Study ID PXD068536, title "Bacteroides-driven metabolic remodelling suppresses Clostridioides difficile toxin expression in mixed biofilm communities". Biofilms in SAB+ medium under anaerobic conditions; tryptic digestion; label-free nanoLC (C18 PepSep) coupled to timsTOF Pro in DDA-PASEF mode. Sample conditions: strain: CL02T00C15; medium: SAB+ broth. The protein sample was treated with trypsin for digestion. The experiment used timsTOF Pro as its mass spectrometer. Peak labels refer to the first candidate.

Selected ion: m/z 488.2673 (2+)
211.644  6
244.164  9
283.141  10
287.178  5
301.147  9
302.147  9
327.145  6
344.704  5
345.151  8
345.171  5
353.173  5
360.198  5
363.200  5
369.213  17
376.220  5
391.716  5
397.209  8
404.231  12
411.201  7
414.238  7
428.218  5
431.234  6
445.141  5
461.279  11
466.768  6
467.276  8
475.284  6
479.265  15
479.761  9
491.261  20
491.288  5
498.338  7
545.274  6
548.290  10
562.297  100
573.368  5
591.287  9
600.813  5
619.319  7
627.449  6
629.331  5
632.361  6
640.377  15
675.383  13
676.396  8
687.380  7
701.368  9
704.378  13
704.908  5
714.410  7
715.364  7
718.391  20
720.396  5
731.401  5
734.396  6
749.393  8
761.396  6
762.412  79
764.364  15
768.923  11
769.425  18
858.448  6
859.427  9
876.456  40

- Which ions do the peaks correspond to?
  562.297: y5 | 762.412: y7 | 876.456: y8 | 491.261: y4 | 479.265: precursor-H2O++ | 675.383: y6 | 404.231: y3 | 283.141: b3-H2O | 859.427: y8-NH3 | 301.147: b3 | 479.761: precursor-NH3++ | 397.209: b4-NH3 | 414.238: b4 | 545.274: y5-NH3 | 858.448: y8-H2O

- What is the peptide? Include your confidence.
  1) VNSIASWAK - confident, 99%